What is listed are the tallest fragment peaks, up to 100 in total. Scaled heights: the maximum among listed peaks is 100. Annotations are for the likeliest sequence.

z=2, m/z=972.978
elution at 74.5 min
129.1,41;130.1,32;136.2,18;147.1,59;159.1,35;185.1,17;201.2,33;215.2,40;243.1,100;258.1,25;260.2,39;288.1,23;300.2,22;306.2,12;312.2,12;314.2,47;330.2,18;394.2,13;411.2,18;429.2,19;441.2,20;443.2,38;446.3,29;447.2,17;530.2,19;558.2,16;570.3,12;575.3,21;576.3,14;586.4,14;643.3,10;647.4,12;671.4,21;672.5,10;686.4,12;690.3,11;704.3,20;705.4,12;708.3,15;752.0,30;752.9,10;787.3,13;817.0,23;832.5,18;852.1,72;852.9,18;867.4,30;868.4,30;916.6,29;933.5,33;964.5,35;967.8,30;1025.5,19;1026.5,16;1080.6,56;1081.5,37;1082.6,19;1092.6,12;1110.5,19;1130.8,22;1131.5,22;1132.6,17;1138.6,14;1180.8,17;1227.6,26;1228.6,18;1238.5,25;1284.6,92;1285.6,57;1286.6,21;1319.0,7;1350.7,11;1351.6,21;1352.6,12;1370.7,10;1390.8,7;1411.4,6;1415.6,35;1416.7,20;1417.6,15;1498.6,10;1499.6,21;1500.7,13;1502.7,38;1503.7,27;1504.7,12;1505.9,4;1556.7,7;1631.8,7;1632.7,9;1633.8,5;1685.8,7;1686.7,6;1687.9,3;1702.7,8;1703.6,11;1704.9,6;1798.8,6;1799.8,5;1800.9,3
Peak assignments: 147.1 y1; 260.2 y2; 446.3 y3; 575.3 y4; 704.3 y5; 832.5 y6; 933.5 y7; 1080.6 y8; 1227.6 y9; 1284.6 y10; 1415.6 y11; 708.3 y11++; 1502.7 y12; 752.0 y12++; 1631.8 y13; 1702.7 y14; 852.1 y14++; 916.6 y15++; 243.1 b2; 314.2 b3; 443.2 b4; 530.2 b5; 1370.7 b12; 1499.6 b13; 1798.8 b15; 129.1 y1-H2O; 429.2 y3-NH3; 558.2 y4-NH3; 643.3 b6-H2O; 215.2 a2; 690.3 a7; 159.1 W immonium; 1081.5 y8 M+1; 1228.6 y9 M+1; 1285.6 y10 M+1; 1416.7 y11 M+1; 1500.7 b13 M+1; 1503.7 y12 M+1; 1799.8 b15 M+1
Peptide candidates: {"LEAESMGFFTKEEWLK": "99%"}
PTMs: none
Elemental formula: C90H133N19O27S
Bonds covered: 15 of 15
Protein: DCN1-like protein 5 (DCUN1D5, Q9BTE7)

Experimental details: The biological source of the sample is Homo sapiens. Recorded for this sample: strain: HEK; material: cell lysate; extract: GFP-Trap immunoprecipitation, on-bead trypsin/LysC digest; time: 2 days after transfection. Enzyme: trypsin. Data were collected with HCD fragmentation on Orbitrap Fusion. Expect fragment mass errors of up to 0.5 m/z.